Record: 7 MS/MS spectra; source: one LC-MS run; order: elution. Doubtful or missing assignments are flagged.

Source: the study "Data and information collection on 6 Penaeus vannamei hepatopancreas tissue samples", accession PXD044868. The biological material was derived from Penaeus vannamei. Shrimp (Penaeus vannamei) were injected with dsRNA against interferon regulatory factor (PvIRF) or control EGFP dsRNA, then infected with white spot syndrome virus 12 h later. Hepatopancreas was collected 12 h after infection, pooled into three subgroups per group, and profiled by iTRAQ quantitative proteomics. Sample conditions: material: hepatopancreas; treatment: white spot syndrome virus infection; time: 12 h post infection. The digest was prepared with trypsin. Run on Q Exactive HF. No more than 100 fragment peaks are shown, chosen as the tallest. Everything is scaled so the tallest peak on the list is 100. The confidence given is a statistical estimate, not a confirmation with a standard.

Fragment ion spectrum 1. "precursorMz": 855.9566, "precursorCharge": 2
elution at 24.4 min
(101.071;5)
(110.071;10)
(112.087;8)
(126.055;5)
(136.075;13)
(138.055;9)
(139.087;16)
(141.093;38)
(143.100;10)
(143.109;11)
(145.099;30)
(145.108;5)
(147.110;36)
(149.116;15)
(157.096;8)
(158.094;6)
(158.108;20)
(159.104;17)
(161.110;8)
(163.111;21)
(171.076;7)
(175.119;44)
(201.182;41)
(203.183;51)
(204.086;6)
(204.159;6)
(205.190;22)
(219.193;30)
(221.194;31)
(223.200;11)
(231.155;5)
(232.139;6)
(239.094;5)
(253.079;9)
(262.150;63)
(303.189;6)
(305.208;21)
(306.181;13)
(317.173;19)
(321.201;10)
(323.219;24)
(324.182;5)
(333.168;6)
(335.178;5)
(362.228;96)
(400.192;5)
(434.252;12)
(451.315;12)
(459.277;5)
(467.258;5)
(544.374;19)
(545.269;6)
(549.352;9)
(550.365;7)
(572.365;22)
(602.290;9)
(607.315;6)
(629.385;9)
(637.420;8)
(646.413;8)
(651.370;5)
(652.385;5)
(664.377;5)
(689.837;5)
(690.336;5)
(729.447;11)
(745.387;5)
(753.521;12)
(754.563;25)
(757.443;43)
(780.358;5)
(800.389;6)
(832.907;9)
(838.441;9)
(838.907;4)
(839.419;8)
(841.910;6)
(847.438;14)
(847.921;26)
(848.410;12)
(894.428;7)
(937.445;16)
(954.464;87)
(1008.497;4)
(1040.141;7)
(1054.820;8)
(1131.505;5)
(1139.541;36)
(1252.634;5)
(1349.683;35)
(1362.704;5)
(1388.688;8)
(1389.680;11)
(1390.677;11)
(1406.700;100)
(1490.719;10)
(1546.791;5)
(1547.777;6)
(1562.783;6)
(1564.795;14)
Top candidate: [+304.2054]-GPIGQPGPTGPSGER (very strong)
Error: -1.0 ppm | Bond coverage: 9 of 14 | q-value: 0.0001 | Residues whose order the peaks leave open: P6-G7, P8-T9, P11-E14
Explained peaks: 175.119 (y(1)) | 545.269 (y(5)) | 602.290 (y(6)) | 800.389 (y(8)) | 954.464 (y(10)) | 1139.541 (y(12)) | 1252.634 (y(13)) | 1349.683 (y(14)) | 362.228 (b(1)) | 572.365 (b(3)) | 629.385 (b(4)) | 757.443 (b(5)) | 158.094 (y(1)-17) | 937.445 (y(10)-17) | 544.374 (a(3)) | 847.438 (precursor-17^2) | 101.071 (imm. Q) | 112.087 (imm. R-17)

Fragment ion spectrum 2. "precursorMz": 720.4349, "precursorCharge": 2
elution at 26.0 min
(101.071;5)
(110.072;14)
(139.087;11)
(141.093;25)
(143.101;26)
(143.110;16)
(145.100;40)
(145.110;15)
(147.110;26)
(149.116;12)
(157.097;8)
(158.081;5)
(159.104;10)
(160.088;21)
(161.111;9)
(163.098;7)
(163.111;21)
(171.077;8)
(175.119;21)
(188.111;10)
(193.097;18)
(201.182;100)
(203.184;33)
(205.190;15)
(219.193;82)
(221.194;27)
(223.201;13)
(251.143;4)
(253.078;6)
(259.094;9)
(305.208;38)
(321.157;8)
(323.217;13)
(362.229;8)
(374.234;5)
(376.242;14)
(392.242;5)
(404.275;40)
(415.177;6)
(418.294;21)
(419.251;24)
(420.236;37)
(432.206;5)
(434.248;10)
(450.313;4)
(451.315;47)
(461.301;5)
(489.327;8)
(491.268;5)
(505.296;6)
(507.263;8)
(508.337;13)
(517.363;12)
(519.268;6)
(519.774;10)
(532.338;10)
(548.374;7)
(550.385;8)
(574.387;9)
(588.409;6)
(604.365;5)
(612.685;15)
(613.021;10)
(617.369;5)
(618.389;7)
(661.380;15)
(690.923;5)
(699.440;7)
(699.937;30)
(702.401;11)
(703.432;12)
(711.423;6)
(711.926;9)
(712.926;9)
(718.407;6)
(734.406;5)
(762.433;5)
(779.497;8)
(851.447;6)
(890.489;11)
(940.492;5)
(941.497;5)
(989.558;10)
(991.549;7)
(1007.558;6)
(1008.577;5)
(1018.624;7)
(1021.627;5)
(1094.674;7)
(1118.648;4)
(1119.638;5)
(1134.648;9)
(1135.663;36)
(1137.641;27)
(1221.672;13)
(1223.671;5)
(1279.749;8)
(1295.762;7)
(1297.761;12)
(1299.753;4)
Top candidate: [+304.2054]-NLETQVK[+304.2054] (moderate)
Explained peaks: 451.315 (y(1)) | 550.385 (y(2)) | 779.497 (y(4)) | 1021.627 (y(6)) | 419.251 (b(1)) | 532.338 (b(2)) | 661.380 (b(3)) | 762.433 (b(4)) | 890.489 (b(5)) | 989.558 (b(6)) | 711.423 (precursor-18^2) | 711.926 (precursor-17^2) | 101.071 (imm. Q)

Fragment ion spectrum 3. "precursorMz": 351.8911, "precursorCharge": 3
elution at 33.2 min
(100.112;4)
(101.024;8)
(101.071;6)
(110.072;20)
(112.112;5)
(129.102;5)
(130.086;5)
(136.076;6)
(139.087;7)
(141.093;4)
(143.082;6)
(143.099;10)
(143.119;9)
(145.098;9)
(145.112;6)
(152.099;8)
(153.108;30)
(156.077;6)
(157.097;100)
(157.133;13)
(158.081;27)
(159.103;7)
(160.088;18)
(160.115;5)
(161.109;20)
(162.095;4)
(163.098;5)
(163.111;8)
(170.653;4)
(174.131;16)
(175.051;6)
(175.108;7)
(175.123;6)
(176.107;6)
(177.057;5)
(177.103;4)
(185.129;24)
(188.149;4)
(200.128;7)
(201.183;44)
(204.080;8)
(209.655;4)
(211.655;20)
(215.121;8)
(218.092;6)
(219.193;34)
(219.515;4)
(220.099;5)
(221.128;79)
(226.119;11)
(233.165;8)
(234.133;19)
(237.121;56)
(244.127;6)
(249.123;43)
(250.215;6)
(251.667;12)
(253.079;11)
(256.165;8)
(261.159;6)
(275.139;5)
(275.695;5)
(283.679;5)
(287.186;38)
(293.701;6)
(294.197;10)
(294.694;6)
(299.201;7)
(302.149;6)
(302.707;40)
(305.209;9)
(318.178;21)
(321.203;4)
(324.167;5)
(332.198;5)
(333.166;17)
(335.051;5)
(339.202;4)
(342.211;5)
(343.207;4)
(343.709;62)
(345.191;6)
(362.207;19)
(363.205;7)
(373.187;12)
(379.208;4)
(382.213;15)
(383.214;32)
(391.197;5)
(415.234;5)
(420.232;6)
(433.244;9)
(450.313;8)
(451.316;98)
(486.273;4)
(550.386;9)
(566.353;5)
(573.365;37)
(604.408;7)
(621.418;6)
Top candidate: TFIAAVK[+304.2054] (strong)
Error: -2.1 ppm | Bond coverage: 5 of 6 | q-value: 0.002 | Protein's organism: Penaeus vannamei | Residues whose order the peaks leave open: T1-F2
Explained peaks: 451.316 (y(1)) | 550.386 (y(2)) | 275.695 (y(2)^2) | 621.418 (y(3)) | 249.123 (b(2)) | 362.207 (b(3)) | 433.244 (b(4)) | 415.234 (b(4)-18) | 486.273 (b(5)-18) | 221.128 (a(2)) | 256.165 (internal-IAA) | 332.198 (internal-FIA)

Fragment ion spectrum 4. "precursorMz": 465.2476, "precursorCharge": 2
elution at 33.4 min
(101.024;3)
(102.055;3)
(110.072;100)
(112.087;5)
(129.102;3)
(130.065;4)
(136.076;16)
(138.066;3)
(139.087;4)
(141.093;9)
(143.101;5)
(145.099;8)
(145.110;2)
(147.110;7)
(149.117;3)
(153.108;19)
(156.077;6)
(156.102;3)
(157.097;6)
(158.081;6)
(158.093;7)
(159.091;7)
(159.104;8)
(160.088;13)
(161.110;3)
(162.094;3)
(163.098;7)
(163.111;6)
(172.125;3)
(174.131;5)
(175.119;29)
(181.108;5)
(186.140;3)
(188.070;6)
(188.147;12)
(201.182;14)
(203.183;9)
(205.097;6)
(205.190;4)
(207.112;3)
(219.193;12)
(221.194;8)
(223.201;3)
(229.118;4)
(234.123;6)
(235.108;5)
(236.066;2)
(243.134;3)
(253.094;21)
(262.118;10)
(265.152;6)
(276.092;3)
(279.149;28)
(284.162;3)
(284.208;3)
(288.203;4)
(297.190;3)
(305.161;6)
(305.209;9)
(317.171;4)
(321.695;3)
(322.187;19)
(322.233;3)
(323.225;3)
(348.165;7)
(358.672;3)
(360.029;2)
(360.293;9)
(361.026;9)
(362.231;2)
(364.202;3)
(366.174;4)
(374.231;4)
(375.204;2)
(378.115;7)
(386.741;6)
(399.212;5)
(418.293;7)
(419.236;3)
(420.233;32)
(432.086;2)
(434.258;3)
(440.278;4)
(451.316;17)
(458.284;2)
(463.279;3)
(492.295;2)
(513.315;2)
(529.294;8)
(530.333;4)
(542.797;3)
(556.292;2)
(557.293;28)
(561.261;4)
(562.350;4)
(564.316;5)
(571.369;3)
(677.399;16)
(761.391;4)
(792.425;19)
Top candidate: HDLIEFR (very strong)
Error: +4.3 ppm | Bond coverage: 5 of 6 | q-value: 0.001 | Residues whose order the peaks leave open: I4-E5
Explained peaks: 175.119 (y(1)) | 322.187 (y(2)) | 564.316 (y(4)) | 677.399 (y(5)) | 792.425 (y(6)) | 253.094 (b(2)) | 366.174 (b(3)) | 158.093 (y(1)-17) | 305.161 (y(2)-17) | 348.165 (b(3)-18) | 102.055 (imm. E) | 110.072 (imm. H) | 112.087 (imm. R-17)

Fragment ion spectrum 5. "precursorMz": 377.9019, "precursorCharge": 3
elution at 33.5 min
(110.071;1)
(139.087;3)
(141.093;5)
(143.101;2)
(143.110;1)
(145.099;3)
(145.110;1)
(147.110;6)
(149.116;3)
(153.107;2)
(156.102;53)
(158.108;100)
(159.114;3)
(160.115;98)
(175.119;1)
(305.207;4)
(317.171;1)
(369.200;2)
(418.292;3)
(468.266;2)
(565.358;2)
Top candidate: [+304.2054]-LFVVHGR (moderate)
Explained peaks: 175.119 (y(1)) | 369.200 (y(3)) | 468.266 (y(4)) | 418.292 (b(1)) | 565.358 (b(2)) | 110.071 (imm. H)

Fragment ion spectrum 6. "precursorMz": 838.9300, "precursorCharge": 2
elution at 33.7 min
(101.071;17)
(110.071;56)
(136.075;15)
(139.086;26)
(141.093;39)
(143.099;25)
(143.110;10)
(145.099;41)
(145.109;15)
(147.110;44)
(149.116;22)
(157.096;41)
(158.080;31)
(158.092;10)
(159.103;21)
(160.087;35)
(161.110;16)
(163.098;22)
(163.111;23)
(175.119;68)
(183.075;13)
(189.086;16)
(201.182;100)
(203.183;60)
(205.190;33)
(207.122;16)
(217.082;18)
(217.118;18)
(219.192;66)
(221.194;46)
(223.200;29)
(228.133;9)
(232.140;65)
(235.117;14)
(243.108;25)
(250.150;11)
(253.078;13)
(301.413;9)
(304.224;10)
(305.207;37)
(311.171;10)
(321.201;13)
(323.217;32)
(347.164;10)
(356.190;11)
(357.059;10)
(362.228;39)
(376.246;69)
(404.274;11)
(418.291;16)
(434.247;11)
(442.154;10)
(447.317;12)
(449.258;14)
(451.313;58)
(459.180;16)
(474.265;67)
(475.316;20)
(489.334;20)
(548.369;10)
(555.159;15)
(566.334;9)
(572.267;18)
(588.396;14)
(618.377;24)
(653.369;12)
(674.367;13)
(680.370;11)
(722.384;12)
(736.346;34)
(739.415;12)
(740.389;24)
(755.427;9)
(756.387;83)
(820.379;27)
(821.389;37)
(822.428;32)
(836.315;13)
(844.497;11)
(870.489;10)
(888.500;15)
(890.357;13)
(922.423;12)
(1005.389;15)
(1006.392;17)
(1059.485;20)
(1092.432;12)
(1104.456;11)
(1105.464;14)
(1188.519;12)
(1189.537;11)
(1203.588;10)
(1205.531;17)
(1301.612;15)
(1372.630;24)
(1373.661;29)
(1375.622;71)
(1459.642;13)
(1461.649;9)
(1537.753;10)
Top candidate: [+304.2054]-AIEHADFDGIER (very strong)
Error: -1.1 ppm | Bond coverage: 6 of 11 | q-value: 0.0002 | Residues whose order the peaks leave open: A5-D8, G9-E11
Explained peaks: 175.119 (y(1)) | 474.265 (y(4)) | 922.423 (y(8)) | 1059.485 (y(9)) | 1188.519 (y(10)) | 1301.612 (y(11)) | 376.246 (b(1)) | 489.334 (b(2)) | 618.377 (b(3)) | 755.427 (b(4)) | 1203.588 (b(8)) | 158.092 (y(1)-17) | 572.267 (y(5)-17) | 110.071 (imm. H)

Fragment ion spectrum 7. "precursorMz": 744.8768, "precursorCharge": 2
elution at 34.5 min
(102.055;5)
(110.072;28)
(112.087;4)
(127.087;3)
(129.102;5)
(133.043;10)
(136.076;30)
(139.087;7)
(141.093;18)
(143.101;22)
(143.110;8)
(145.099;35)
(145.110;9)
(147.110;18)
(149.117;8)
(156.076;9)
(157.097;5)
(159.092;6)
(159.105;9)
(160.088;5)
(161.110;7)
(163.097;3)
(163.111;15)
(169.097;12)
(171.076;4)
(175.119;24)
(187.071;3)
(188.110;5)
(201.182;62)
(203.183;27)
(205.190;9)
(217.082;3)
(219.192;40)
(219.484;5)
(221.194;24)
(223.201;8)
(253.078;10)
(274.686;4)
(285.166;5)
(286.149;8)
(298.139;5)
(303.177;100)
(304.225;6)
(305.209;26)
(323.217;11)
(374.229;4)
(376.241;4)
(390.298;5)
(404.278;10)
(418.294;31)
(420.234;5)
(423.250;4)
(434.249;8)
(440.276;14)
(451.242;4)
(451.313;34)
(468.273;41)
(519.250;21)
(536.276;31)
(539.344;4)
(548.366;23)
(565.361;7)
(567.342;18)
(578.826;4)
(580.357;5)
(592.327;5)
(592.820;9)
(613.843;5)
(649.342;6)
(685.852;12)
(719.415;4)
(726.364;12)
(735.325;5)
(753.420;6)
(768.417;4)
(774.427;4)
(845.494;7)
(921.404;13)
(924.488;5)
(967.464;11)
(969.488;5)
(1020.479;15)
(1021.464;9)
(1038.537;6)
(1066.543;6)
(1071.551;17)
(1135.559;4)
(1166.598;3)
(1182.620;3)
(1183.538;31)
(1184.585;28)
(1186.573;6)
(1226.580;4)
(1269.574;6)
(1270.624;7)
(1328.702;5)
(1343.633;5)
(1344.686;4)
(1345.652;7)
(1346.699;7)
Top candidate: [+304.2054]-YVWTDTDQR as its M+1 isotope (very strong)
Bond coverage: 6 of 8 | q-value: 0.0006 | Protein's organism: Penaeus vannamei | Residues whose order the peaks leave open: T4-D5, T6-D7
Explained peaks: 175.119 (y(1)) | 303.177 (y(2)) | 519.250 (y(4)) | 735.325 (y(6)) | 921.404 (y(7)) | 1020.479 (y(8)) | 468.273 (b(1)) | 567.342 (b(2)) | 753.420 (b(3)) | 969.488 (b(5)) | 285.166 (y(2)-18) | 286.149 (y(2)-17) | 440.276 (a(1)) | 539.344 (a(2)) | 112.087 (imm. R-17) | 136.076 (imm. Y) | 159.092 (imm. W) | 305.209 (cleaved tag)